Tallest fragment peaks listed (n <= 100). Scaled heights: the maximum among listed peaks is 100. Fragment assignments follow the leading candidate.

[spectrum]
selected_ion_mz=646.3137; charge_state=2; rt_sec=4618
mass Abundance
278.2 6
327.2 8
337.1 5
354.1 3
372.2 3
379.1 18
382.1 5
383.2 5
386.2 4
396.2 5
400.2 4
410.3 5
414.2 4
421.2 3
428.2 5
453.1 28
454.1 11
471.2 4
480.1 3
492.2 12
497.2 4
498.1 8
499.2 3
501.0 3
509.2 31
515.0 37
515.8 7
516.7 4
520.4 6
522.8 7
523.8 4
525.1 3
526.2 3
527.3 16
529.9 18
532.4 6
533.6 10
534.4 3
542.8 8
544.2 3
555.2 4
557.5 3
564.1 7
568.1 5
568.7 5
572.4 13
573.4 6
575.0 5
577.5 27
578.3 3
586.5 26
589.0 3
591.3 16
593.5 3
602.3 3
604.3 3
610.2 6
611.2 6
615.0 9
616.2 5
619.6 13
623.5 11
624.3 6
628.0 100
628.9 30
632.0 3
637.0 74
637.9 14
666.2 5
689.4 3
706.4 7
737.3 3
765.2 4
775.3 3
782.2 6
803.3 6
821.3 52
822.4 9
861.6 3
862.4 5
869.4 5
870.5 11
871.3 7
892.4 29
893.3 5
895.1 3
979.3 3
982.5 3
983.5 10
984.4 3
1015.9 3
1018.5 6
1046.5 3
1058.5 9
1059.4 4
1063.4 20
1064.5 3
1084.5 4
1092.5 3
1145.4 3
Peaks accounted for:
y2: 278.2
y3: 379.1
y4: 492.2
y5: 591.3
y6: 706.4
y7: 821.3
y8: 892.4
y10: 1063.4
b4: 400.2
b5: 471.2
b11: 1145.4
y7-H2O: 803.3
b4-H2O: 382.1
b5-H2O: 453.1
b6-H2O: 568.1
b8-H2O: 782.2
a4: 372.2
precursor-H2O^2+: 637.0
y7 isotope: 822.4
y8 isotope: 893.3
y10 isotope: 1064.5
Interpretation: EVGNADDVLTMK
Conf.: 99%
Precursor mass error: +0.2 ppm | Intensity explained: 32% | Order not shown by the fragments: E1-V2, G3-N4

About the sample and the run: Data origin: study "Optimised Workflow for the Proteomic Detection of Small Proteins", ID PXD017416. Sample details: organism: Bacillus subtilis; strain: 168 trp+; material: cells; extract: Arg-C digest; method: LTQ Orbitrap Elite, CID. Fragmentation type: CID. MS2 resolution: low (0.5 m/z tolerance).